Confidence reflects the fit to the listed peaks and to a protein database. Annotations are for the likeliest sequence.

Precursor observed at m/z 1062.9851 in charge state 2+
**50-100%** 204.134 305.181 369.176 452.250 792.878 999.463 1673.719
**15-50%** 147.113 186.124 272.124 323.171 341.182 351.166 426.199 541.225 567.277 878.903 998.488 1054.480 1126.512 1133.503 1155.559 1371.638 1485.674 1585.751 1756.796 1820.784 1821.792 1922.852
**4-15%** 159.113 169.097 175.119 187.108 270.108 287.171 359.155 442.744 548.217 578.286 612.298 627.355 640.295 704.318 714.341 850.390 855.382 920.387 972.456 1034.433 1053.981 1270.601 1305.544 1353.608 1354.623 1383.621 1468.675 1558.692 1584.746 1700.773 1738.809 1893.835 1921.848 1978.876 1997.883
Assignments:
y1 147.113
y2-H2O 186.124
y2-NH3 187.108
y2 204.134
b3 270.108
internal-VGD 272.124
y3-H2O 287.171
y3 305.181
a4 341.182
b4-H2O 351.166
internal-SVGD 359.155
b4 369.176
b5 426.199
y4 452.250
b6 541.225
internal-PGMFD 548.217
y5 567.277
y10²⁺ 578.286
a7 612.298
b7 640.295
y6 714.341
y14²⁺ 792.878
y15²⁺ 850.390
b9 855.382
y16²⁺ 878.903
y9 999.463
parent-H2O²⁺ 1053.981
parent-NH3²⁺ 1054.480
b11 1126.512
y10 1155.559
y12 1371.638
y13 1485.674
b15 1558.692
y14 1584.746
b16 1673.719
y16 1756.796
b17 1820.784
b17 13C 1821.792
a18 1893.835
b18 1921.848
b19 1978.876
Match: [-17.0265]-QASVGDVNTDRPGMFDFTGK (99%)
Modifications: cyclisation to pyroglutamate on the N-terminus
Chemical formula: C91H137N25O32S
Calculated mass: 2123.9582 Da
Error: -1.2 ppm
Matched intensity: 80%
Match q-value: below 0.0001
Source protein: Acyl-CoA-binding protein (LOC127365382, A0A8P4KDN7)
Organism: Dicentrarchus labrax
Neutral mass: 2123.956 Da

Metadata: Material from Dicentrarchus labrax was analysed. Conditions of this sample: material: liver; time: 85 days of feeding. Enzyme: trypsin. Acquired on Q Exactive.